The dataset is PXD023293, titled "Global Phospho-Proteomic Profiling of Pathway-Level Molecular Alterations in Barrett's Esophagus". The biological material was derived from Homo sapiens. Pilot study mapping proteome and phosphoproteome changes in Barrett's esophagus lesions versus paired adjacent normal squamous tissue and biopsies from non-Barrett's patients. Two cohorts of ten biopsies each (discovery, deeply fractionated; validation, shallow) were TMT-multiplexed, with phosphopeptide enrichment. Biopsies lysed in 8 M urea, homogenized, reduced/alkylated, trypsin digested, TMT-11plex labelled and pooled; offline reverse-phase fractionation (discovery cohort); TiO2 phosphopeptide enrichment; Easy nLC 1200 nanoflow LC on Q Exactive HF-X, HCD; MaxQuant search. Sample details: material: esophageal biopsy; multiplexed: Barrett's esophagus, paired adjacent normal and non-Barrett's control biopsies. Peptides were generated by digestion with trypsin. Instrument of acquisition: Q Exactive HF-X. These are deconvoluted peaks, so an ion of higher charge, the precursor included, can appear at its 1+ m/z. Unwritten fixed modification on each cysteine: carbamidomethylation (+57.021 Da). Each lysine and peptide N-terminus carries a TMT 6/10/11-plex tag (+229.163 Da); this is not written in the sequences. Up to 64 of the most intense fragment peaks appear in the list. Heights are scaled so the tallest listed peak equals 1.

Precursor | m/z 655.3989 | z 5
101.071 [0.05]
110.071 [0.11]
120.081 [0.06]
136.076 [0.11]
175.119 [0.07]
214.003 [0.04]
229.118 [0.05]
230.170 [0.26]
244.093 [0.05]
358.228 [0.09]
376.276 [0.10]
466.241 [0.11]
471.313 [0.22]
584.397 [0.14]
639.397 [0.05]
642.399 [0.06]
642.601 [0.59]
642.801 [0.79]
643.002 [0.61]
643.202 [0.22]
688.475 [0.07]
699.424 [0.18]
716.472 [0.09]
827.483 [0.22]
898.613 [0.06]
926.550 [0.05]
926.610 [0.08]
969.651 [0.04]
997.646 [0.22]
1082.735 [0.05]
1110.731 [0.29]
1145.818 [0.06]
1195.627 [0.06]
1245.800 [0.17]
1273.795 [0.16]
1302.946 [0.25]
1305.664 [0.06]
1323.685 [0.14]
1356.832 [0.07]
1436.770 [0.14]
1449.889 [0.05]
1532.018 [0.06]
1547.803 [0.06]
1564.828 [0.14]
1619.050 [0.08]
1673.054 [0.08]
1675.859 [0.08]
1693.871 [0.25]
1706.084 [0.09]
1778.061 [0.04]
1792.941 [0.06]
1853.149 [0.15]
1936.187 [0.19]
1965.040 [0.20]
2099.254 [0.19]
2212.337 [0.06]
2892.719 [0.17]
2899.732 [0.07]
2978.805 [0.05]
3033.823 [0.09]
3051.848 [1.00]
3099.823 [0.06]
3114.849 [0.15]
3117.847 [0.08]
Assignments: {"F immonium": 120.08, "Y immonium": 136.08, "cleaved tag": 230.17, "y1": 376.28, "prec-CH4SO^5": 642.60, "prec-CH4SO^5 iso1": 642.80, "prec-CH4SO^5 iso2": 643.00, "prec-CH4SO^5 iso3": 643.20, "a2": 688.48, "b2": 716.47, "a4": 898.61, "b4": 926.61, "a5": 969.65, "b5": 997.65, "a6": 1082.74, "b6": 1110.73, "a7": 1245.80, "b7": 1273.80, "y5": 1302.95, "b8-CH4SO": 1356.83, "y7": 1532.02, "y8": 1619.05, "y9": 1706.08, "y10": 1853.15, "y11-CH4SO": 1936.19, "y12-CH4SO": 2099.25, "y13-CH4SO": 2212.34}
Hits:
1. EKPLALYM[Oxidation]FSSNDKVIKK: 0.99
Precursor mass error: -0.3 ppm
Explained intensity: 53%
Bond coverage: 11 of 17
Species: Homo sapiens
Observed mass: 3271.958 Da